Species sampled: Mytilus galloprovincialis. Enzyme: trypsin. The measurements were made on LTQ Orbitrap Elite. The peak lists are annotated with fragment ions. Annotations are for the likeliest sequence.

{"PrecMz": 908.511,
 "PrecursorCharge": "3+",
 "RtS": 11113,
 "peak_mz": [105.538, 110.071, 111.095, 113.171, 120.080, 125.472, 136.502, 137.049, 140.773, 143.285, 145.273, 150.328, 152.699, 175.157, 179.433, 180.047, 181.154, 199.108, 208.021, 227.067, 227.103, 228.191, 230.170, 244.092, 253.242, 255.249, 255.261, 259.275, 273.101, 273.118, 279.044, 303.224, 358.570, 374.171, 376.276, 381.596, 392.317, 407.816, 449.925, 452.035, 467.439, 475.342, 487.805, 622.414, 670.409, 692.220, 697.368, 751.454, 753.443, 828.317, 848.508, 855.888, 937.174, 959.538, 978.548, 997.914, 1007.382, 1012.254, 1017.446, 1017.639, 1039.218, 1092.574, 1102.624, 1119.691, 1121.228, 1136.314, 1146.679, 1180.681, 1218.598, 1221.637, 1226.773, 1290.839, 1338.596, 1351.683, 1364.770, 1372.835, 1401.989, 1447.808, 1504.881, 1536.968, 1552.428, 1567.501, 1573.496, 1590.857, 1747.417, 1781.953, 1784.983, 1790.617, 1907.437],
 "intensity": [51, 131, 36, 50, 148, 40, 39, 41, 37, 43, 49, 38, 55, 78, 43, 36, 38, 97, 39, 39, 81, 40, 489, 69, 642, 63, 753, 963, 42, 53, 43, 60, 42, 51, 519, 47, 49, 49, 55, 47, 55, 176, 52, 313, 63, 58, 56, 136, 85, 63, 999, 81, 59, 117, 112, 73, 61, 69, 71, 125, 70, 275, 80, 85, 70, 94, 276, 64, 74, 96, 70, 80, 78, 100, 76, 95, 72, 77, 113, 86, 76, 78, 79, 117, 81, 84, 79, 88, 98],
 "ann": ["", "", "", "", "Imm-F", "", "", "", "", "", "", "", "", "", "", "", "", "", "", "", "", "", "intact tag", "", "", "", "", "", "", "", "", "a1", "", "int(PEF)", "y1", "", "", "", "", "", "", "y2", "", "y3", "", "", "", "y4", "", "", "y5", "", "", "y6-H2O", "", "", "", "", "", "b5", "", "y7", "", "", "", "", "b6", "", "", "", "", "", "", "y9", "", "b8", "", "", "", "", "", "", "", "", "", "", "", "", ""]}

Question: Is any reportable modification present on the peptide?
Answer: Yes. The peptide carries the following: a TMT 6/10/11-plex tag on the N-terminus, a TMT 6/10/11-plex tag on K3 and a TMT 6/10/11-plex tag on K17.

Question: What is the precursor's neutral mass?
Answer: A neutral mass of 2722.511 Da follows from (m/z − 1.00728) × 3.

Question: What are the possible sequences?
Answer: (tmt)-TSK(tmt)LEELLMQDEPEFVK(tmt)
How sure: firm
Lower-ranked matches: n/a

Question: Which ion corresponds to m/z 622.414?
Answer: For m/z 622.414, the assignment is y3: the last 3 residues (FVK), charge 1+.